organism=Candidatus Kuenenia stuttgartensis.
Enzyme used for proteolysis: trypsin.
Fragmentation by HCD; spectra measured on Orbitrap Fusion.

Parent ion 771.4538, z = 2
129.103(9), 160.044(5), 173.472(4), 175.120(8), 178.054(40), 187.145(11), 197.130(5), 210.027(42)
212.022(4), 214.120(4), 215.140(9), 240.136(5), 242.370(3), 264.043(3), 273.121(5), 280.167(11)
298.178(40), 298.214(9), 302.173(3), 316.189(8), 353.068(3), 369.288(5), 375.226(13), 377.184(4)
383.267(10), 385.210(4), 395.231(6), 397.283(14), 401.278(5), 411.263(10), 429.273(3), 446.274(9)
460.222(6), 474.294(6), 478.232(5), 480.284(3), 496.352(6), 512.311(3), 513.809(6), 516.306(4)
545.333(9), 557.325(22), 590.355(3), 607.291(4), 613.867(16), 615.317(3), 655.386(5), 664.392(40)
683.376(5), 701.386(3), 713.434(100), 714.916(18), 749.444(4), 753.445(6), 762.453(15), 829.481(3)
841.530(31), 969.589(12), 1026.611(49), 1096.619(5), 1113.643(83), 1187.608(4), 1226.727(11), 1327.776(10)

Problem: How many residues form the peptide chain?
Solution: The peptide has 15 residues.

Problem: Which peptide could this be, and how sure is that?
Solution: LTTISGQKPAVTVAR
Reliability: 99%

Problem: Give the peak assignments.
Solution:
175.12 → y(1)
446.27 → y(4)
713.43 → y(7)
841.53 → y(8)
969.59 → y(9)
1026.61 → y(10)
513.81 → y(10)^2+
1113.64 → y(11)
557.33 → y(11)^2+
1226.73 → y(12)
613.87 → y(12)^2+
1327.78 → y(13)
664.39 → y(13)^2+
714.92 → y(14)^2+
215.14 → b(2)
316.19 → b(3)
429.27 → b(4)
516.31 → b(5)
701.39 → b(7)
829.48 → b(8)
1096.62 → y(11)-NH3
655.39 → y(13)-H2O^2+
197.13 → b(2)-H2O
298.18 → b(3)-H2O
411.26 → b(4)-H2O
683.38 → b(7)-H2O
187.15 → a(2)
401.28 → a(4)
762.45 → precursor-H2O^2+
273.12 → int SGQ
302.17 → int TIS

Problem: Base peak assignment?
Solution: The annotation at m/z 713.434 is y(7), which stands for the last 7 residues (PAVTVAR), charge 1+.

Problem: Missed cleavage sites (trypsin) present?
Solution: None present.

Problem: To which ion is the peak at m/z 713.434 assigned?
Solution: The peak at m/z 713.434 belongs to y(7), i.e. the last 7 residues (PAVTVAR), charge 1+.

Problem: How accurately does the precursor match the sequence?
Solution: theoretical_mz=771.4541; error=-0.4 ppm.